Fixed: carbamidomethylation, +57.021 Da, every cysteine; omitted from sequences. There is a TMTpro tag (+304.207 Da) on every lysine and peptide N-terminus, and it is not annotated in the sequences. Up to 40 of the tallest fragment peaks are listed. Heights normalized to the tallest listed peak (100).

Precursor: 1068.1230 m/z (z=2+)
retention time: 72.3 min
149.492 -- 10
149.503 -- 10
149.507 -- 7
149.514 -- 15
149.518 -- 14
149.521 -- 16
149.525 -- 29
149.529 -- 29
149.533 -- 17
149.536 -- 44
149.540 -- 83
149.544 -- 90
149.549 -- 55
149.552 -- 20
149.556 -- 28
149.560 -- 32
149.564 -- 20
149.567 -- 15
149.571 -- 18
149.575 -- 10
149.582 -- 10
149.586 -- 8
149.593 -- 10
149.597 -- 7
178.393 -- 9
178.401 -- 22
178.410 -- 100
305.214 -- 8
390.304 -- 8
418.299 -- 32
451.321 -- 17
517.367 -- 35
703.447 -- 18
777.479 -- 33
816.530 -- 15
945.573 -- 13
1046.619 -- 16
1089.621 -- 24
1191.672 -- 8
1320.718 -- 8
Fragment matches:
451.32 y1
777.48 y4
1089.62 y7
418.30 b1
517.37 b2
703.45 b3
816.53 b4
945.57 b5
1046.62 b6
390.30 a1
305.21 tag ion
Hits:
1) LVWIETPTNPTQK - 0.99
Molecular formula: C86[13C]14H161N19[15N]4O27
Cleavages seen: 8 of 12
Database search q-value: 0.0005
Neutral mass: 2134.231 Da
Order not shown by the fragments: P7-N9, P10-Q12

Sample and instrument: The specimen is from Homo sapiens. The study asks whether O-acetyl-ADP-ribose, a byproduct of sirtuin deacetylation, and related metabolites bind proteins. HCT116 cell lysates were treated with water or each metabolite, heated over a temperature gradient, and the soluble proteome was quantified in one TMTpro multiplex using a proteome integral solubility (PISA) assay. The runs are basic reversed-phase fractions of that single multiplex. Sample conditions: strain: HCT116; material: cell lysate; extract: soluble fraction after 48-58 °C heat gradient; multiplexed treatments: water control, O-acetyl-ADP-ribose, ADP-ribose, nicotinamide, NAD, AMP (1 mM each). The proteins had been digested by trypsin. The fragmentation method was HCD, and the measurements were made on Orbitrap Fusion Lumos.